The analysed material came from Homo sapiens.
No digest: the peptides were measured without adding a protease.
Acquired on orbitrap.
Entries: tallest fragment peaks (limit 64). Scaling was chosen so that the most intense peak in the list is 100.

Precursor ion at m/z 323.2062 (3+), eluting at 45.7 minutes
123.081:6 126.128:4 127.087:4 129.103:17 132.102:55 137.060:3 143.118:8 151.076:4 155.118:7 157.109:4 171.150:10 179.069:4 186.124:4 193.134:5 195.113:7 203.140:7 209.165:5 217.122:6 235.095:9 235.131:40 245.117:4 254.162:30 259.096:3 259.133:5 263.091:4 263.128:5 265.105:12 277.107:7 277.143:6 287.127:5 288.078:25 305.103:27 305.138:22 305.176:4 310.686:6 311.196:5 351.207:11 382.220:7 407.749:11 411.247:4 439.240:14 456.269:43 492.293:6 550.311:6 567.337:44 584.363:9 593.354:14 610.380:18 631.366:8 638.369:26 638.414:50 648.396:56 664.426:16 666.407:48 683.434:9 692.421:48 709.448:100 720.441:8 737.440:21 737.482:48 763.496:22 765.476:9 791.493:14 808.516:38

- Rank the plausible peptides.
  1. RPQGKVVAL - 0.99

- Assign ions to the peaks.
  648.396 b6-H2O+; 132.102 y1+; 638.414 a6+; 737.482 a7+; 666.407 b6+; 567.337 b5+; 254.162 b2+; 439.240 b4+; 765.476 b7+; 203.140 y2+; 382.220 b3+; 550.311 b5-NH3+; 411.247 a4+

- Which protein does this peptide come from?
  Zinc finger protein 770 (ZNF770, Q6IQ21), residues 679 to 687.

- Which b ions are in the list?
  b2, b3, b4, b5, b6 and b7.

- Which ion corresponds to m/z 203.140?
  The peak at m/z 203.140 is y2+: the last 2 residues (AL), charge 1+.